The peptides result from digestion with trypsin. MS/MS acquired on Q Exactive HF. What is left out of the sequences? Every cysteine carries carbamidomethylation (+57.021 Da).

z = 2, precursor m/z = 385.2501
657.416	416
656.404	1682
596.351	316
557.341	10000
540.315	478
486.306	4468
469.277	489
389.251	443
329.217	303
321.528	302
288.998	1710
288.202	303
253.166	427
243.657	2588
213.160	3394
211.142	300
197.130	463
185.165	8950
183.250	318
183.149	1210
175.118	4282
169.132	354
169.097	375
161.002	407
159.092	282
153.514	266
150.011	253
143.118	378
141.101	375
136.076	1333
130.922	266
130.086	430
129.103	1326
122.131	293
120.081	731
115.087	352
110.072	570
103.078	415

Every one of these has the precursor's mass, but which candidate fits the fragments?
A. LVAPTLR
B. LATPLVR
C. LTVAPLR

A = LVAPTLR.

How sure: 99%
Fragment ions: 141.101 = int. AP-CO, 169.097 = int. AP, 175.118 = y1+, 185.165 = a2+, 213.160 = b2+, 243.657 = y4++, 288.202 = y2+, 389.251 = y3+, 469.277 = y4-NH3+, 486.306 = y4+, 540.315 = y5-NH3+, 557.341 = y5+, 656.404 = y6+